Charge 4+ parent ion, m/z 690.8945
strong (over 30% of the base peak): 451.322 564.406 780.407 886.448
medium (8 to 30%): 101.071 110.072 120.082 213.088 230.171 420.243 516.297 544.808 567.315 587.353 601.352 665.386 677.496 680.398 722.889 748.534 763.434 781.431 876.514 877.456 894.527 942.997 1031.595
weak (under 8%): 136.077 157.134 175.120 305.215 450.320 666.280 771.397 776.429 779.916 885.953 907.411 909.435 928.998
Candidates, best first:
  [TMTpro]-DFLTLHGLQDDPDLQALLK[TMTpro] [near certain]
PTMs: a TMTpro tag on the N-terminus and a TMTpro tag on K19 | Elemental formula: C113[13C]14H204N26[15N]4O37 | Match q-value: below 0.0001 | Measured neutral mass: 2759.549 Da
Annotated peaks: 101.071: Q immonium, 110.072: H immonium, 120.082: F immonium, 213.088: internal-DP, 305.215: whole tag, 420.243: b1+, 451.322: y1+, 516.297: b6++, 544.808: b7++, 564.406: y2+, 567.315: b2+, 601.352: b8++, 665.386: b9++, 677.496: y3+, 680.398: b3+, 722.889: b10++, 748.534: y4+, 763.434: b4-H2O+, 771.397: b11-H2O++, 780.407: b11++, 876.514: b5-H2O+, 877.456: b13-H2O++, 886.448: b13++, 894.527: b5+, 942.997: b14++, 1031.595: b6+

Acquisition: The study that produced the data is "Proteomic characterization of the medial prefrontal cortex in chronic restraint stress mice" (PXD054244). organism=Mus musculus. Sample details: material: medial prefrontal cortex. Protease for the digest: trypsin. The instrument used was Orbitrap Fusion Lumos.